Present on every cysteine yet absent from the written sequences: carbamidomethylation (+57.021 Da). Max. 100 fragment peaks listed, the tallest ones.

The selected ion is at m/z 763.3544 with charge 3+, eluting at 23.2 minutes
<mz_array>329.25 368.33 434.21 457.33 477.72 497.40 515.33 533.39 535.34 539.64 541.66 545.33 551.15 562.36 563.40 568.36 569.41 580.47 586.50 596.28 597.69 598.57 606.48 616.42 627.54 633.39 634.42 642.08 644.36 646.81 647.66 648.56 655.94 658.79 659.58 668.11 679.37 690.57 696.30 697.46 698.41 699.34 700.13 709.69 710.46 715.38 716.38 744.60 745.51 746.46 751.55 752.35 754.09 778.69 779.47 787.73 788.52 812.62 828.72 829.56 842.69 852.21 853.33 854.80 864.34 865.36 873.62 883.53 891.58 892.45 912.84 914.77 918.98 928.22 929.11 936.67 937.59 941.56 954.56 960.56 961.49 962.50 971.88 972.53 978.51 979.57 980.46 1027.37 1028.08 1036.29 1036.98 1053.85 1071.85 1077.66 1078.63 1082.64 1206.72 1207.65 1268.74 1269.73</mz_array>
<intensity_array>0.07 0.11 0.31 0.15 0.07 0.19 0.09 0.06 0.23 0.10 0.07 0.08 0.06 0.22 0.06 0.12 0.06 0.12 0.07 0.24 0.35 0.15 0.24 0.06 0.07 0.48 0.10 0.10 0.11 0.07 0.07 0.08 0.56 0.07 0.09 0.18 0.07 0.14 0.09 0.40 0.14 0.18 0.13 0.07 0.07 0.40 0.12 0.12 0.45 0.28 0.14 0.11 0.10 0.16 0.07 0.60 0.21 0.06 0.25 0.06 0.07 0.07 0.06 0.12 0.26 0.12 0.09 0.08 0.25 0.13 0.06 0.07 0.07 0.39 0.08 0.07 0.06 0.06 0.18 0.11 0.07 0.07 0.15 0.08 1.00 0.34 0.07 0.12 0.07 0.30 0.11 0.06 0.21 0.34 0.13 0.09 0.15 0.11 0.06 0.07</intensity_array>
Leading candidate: EEKQAEPAAQEVSEEAQSEAK - very strong, 99%
Mods: none
Elemental formula: C93H150N26O41
Calculated monoisotopic mass: 2287.0452 Da
Precursor error: -1.7 ppm
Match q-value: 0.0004
Source protein: Dihydrolipoyllysine-residue succinyltransferase component of 2-oxoglutarate dehydrogenase complex (odhB, P16263)
Protein positions: 99-119
Protein's organism: Bacillus subtilis
Observed mass: 2287.041 Da
Order taken from the database: E1-Q4, A5-E6, P7-A8, S18-E19, A20-K21
Interpreted peaks: y3-H2O 329.25; y4 434.21; b4 515.33; y10++ 539.64; y5-NH3 545.33; y5 562.36; y5 isotope 563.40; b5-H2O 568.36; b11++ 606.48; y6-NH3 616.42; y6 633.39; y6 isotope 634.42; b12++ 655.94; y12++ 668.11; b13-H2O++ 690.57; b6-H2O 697.46; b13++ 699.34; b6 715.38; b6 isotope 716.38; y15++ 787.73; b15++ 828.72; b8 883.53; y8 891.58; y8 isotope 892.45; b17-H2O++ 918.98; b17++ 928.22; b9 954.56; y9 978.51; y9 isotope 979.57; b19++ 1036.29; b20++ or y20-NH3++ 1071.85; y10 1077.66; y10 isotope 1078.63; b10 1082.64; y11 1206.72; y11 isotope 1207.65

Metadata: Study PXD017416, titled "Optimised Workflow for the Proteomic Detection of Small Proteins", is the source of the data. The sample was obtained from Bacillus subtilis subsp. subtilis str. 168. The sample: strain: 168 trp+; material: cells (intracellular proteins); extract: Arg-C digest; method: LTQ Orbitrap Elite, CID. Tandem mass spectra were obtained by CID. Fragments were measured at unit resolution, so match them within 0.5 m/z.